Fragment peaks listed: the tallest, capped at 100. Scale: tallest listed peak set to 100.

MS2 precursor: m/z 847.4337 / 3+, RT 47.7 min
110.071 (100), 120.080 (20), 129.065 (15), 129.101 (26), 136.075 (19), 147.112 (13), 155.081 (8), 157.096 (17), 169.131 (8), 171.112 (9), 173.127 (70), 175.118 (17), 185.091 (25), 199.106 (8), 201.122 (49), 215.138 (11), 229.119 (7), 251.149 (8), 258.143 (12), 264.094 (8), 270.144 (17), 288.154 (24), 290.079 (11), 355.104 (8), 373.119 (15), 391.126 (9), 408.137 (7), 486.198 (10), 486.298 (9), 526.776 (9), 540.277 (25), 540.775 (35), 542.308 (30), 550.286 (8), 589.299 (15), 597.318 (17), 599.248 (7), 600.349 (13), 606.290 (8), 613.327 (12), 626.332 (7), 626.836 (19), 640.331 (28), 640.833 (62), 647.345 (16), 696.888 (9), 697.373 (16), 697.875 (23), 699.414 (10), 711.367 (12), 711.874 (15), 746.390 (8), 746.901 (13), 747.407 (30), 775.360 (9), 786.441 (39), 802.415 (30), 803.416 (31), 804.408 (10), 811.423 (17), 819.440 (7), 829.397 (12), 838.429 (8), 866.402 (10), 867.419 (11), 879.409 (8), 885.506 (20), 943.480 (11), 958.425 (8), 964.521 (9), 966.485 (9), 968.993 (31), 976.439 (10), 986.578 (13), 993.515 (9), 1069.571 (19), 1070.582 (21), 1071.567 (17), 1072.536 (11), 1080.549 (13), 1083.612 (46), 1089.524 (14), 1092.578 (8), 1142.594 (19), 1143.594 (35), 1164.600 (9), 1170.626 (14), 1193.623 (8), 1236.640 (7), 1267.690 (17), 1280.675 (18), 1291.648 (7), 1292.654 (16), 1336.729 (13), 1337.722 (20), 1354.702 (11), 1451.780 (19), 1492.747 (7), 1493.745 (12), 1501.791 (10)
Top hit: SPFSAVGESNLPSPSPTVSVNPLTR, confident, 99%
Elemental formula: C111H178N30O38
Calculated mass: 2539.2918 Da
Mass error: -4.9 ppm
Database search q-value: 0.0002
Source protein: Histone-lysine N-methyltransferase ASH1L (ASH1L, Q9NR48)
Protein positions: 545-569
Peak annotations: 120.080 -> F immonium, 157.096 -> a2, 175.118 -> y1, 185.091 -> b2, 258.143 -> internal SAV, 270.144 -> internal TVS-18, 288.154 -> internal TVS, 486.298 -> y4, 542.308 -> y10^2, 589.299 -> b6, 600.349 -> y5, 699.414 -> y6, 775.360 -> b8, 786.441 -> y7, 885.506 -> y8, 958.425 -> b10-18, 976.439 -> b10, 986.578 -> y9, 1083.612 -> y10, 1089.524 -> b11, 1170.626 -> y11, 1267.690 -> y12, 1336.729 -> y13-18, 1337.722 -> y13-17, 1451.780 -> y14

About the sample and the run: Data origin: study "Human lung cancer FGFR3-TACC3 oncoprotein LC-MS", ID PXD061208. Biological source: Homo sapiens. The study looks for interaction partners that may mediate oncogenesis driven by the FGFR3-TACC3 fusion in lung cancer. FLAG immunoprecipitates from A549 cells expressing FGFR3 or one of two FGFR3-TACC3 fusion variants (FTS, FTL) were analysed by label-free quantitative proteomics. Recorded for this sample: strain: A549; material: cell lysate immunoprecipitate; extract: anti-FLAG immunoprecipitation. The digesting enzyme was trypsin. Acquisition: HCD on Orbitrap Exploris 480.